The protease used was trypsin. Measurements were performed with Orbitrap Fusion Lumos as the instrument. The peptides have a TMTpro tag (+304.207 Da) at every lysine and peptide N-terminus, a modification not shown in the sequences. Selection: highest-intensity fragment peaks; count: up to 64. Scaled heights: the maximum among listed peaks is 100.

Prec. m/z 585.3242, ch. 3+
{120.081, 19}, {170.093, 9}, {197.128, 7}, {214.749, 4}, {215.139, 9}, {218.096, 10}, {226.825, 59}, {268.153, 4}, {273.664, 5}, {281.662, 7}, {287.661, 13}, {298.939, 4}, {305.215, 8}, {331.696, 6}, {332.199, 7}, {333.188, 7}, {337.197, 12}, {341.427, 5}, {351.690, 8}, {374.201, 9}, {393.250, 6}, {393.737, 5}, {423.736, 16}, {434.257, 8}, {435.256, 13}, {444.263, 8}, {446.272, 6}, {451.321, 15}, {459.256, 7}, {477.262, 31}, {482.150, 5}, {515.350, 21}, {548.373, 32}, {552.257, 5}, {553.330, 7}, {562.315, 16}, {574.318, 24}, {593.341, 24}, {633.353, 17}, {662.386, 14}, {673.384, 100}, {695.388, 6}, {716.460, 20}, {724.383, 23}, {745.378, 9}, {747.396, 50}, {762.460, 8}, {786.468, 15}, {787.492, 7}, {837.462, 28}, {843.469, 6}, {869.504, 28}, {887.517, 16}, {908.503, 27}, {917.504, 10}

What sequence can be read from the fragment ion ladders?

The precursor ion (m/z 585.3242, charge 3+) has a neutral mass of 1752.951 Da.

Here is the y series, read from the C-terminus and starting from water plus a proton (19.018):
y 333.188: +314.170 = a gap (residues unknown)
y 446.272: +113.084 = L/I
y 593.341: +147.069 = F
y 724.383: +131.042 = M
y 837.462: +113.079 = L/I
y 908.503: +71.041 = A
End of the y ladder to MH+: 845.46 = a gap (residues unknown)

Start at 1.007 (a proton) and follow the b series from the N-terminus:
b1 434.257: +433.250 = E with the terminal +304.21
b2 562.315: +128.058 = Q
b3 633.353: +71.038 = A
b4 747.396: +114.043 = N
b6 917.504: +170.108 = a gap that fits A + V, or G + L/I (order open)

b 747.396 plus y 908.503 differs from the neutral mass plus two protons by 99.07 = V

These singly charged ions give only part of the sequence: EQANVALMFL(314.170 Da). Mass does not tell L from I, so L stands for either.

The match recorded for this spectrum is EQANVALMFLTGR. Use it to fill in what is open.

314.170 Da is TGR, whose residues add up to 314.170.
Its calculated mass is 1752.952 Da, and the precursor gives 1752.951.

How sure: 0.99
Matched peaks:
120.081  F immonium
305.215  whole tag
333.188  y3
434.257  b1
446.272  y4
562.315  b2
593.341  y5
633.353  b3
724.383  y6
747.396  b4
837.462  y7
908.503  y8
917.504  b6